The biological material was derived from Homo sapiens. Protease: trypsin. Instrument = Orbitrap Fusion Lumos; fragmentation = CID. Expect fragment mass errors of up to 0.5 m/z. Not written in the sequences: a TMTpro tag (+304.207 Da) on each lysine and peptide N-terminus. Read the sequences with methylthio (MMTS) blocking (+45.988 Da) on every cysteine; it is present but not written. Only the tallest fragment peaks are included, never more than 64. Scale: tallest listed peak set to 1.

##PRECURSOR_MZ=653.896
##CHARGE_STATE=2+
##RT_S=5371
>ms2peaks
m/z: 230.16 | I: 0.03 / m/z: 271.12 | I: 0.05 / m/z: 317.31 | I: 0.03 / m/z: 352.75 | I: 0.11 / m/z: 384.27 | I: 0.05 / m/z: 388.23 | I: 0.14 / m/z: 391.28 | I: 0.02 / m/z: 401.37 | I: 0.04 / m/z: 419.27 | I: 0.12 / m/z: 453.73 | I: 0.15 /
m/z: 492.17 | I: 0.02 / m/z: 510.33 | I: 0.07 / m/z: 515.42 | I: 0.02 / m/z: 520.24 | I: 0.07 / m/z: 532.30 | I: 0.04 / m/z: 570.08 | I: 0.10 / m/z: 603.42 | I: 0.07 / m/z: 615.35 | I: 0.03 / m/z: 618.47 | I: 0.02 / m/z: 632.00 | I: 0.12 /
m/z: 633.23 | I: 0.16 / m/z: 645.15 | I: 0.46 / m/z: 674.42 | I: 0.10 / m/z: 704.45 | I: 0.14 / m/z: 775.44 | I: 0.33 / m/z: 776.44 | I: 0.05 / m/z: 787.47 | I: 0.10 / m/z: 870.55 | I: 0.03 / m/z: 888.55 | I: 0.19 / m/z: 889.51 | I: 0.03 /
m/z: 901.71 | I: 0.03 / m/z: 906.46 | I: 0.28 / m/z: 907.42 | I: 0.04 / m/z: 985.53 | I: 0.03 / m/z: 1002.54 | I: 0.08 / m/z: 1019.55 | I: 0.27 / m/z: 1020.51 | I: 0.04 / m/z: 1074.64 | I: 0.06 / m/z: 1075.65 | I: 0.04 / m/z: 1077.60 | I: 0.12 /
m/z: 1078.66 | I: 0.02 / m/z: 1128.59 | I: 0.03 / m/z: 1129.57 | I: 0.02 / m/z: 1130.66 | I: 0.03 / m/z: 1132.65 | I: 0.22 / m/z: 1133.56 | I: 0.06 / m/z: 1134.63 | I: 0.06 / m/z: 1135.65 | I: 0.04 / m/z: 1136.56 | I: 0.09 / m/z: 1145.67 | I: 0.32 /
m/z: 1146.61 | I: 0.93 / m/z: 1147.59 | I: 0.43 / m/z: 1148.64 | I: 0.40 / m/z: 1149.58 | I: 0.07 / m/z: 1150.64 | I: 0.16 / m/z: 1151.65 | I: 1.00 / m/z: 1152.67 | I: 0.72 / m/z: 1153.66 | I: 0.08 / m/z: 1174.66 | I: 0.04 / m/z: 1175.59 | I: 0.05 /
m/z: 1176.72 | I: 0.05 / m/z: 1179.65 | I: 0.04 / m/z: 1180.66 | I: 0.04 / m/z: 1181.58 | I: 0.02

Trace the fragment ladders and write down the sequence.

The 2+ precursor at m/z 653.896 corresponds to a neutral mass of 1305.777 Da.

In the y series, reading runs from the C-terminus and begins at water plus a proton (19.018):
y 401.37: +382.35 = a stretch of undetermined residues
y 532.30: +130.93 = M
y 603.42: +71.12 = A
y 674.42: +71.00 = A
y 787.47: +113.05 = L/I
y 888.55: +101.08 = T
Intact peptide (MH+) less the final y ion: 418.23 = N with the terminal +304.21

b series, read from the N-terminus, beginning at a proton (1.007):
b1 419.27: +418.26 = N with the terminal +304.21
b2 520.24: +100.97 = T
b3 633.23: +112.99 = L/I
b4 704.45: +71.22 = A
b5 775.44: +70.99 = A
b6 906.46: +131.02 = M
b7 1019.55: +113.09 = L/I
b8 1132.65: +113.10 = L/I
(MH+ - H2O) less the final b ion: 156.12 = R

We match the spectrum to NTLAAMLIR, calculated mass 1305.776 Da. These steps cannot tell L from I.

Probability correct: 0.99
Fragment matches:
- 401.37: y3 +LIR
- 532.30: y4 +M
- 603.42: y5 +A
- 674.42: y6 +A
- 787.47: y7 +L
- 888.55: y8 +T
- 419.27: b1 +N
- 520.24: b2 +T
- 633.23: b3 +L
- 704.45: b4 +A
- 775.44: b5 +A
- 906.46: b6 +M
- 1019.55: b7 +L
- 1132.65: b8 +I
- 271.12: y2-NH3
- 384.27: y3-NH3
- 870.55: y8-H2O
- 615.35: b3-H2O
- 1002.54: b7-NH3
- 391.28: a1
- 645.15: prec-H2O²⁺
- 776.44: b5 iso1
- 907.42: b6 iso1
- 1020.51: b7 iso1
- 1133.56: b8 iso1